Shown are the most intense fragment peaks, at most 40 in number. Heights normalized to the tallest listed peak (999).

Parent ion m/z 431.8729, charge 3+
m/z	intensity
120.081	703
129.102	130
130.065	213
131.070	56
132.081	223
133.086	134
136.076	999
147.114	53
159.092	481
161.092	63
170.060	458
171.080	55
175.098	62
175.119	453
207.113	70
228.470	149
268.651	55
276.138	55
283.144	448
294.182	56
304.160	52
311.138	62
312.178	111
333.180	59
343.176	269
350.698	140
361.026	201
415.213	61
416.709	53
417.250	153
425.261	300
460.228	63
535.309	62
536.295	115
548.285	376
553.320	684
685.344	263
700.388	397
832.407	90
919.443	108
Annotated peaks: 120.08 immonium F, 159.09 immonium W, 175.12 y1, 548.29 y4, 343.18 y5^2+, 685.34 y5, 417.25 y3, 919.44 y7, 832.41 y6, 460.23 y7^2+, 416.71 y6^2+, 304.16 y2
Putative peptide: WSTSFHMLER
Reliability: 99%
Lower-ranked matches: n/a
Modified residues: none | Formula: C58H84N16O16S | Precursor error: -0.2 ppm | Share of listed intensity explained: 36% | Source protein: Zinc finger BED domain-containing protein 4 (ZBED4, O75132) | Neutral mass: 1292.597 Da

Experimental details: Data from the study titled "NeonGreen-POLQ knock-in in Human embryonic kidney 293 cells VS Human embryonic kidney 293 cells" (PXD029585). The sample was taken from Homo sapiens. Experimental condition: strain: HEK-293T; material: nuclear extract; extract: mNeonGreen-Trap immunoprecipitation. The peptides result from digestion with trypsin. Instrument and fragmentation method: Orbitrap Exploris 480, HCD.